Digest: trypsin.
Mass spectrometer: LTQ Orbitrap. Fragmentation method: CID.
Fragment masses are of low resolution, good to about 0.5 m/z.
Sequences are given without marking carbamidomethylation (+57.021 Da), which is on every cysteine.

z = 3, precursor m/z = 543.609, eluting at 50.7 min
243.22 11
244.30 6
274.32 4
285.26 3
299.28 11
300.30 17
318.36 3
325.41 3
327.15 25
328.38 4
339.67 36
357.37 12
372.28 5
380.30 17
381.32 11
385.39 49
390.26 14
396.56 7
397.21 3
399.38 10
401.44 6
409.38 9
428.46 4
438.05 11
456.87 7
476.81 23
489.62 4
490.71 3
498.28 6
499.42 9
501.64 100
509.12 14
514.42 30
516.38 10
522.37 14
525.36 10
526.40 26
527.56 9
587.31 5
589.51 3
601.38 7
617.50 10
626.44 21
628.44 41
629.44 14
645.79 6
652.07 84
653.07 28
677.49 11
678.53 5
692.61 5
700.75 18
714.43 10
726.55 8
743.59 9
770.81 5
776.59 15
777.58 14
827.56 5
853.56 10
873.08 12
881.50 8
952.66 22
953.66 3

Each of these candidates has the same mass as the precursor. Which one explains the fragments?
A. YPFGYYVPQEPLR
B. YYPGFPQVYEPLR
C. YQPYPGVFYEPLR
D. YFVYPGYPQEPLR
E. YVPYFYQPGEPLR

B, YYPGFPQVYEPLR. Matching the b and y ions to the spectrum gives 4 for A, 11 for B, 6 for C, 2 for D and 2 for E.

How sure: confident
Peaks accounted for: 385.39 (y3), 514.42 (y4), 677.49 (y5), 339.67 (y5 2+), 776.59 (y6), 501.64 (y8 2+), 652.07 (y11 2+), 327.15 (b2), 628.44 (b5), 853.56 (b7), 952.66 (b8), 476.81 (b8 2+), 299.28 (a2), 629.44 (b5 13C), 678.53 (y5 13C), 953.66 (b8 13C)